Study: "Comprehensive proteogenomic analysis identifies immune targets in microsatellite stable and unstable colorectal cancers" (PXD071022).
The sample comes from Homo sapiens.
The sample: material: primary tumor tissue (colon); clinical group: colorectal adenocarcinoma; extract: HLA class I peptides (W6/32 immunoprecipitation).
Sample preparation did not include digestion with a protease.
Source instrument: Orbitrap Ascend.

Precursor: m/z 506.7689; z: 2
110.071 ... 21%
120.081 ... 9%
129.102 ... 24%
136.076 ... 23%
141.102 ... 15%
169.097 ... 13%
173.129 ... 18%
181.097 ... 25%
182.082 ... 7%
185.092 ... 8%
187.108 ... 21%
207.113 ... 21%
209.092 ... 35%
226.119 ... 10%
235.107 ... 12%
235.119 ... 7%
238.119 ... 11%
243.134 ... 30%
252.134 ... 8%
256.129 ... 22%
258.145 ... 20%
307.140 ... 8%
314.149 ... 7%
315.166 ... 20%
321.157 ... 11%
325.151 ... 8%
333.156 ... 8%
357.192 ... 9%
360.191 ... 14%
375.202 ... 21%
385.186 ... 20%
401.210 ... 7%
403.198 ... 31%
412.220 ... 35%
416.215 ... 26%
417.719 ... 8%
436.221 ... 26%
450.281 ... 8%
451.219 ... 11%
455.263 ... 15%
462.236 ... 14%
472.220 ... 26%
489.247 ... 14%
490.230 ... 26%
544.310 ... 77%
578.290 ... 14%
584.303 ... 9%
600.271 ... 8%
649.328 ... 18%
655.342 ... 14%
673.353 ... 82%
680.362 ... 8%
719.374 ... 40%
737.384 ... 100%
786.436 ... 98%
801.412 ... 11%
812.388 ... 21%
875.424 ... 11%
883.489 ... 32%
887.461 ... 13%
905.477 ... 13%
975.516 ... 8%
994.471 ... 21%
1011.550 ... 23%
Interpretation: EPLEKTGPAA
Chance of being right: 0.99
Molecular formula: C44H73N11O16; Calculated mass: 1011.5237 Da; Precursor mass error: -0.4 ppm; Share of listed intensity explained: 48%; Backbone bonds with an ion: 7 of 9; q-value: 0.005; Organism: Homo sapiens; Observed mass: 1011.523 Da
Fragment assignments: internal-PA-CO 141.102, internal-PA 169.097, b2-H2O 209.092, internal-GPA 226.119, internal-TGP-H2O 238.119, internal-LE 243.134, internal-TGP 256.129, y3 258.145, y4 315.166, y5 416.215, b8-H2O++ 417.719, b4-H2O 451.219, y6 544.310, y7-H2O 655.342, y7 673.353, b6-H2O 680.362, b7-H2O 737.384, y8 786.436, y9 883.489, b9-H2O 905.477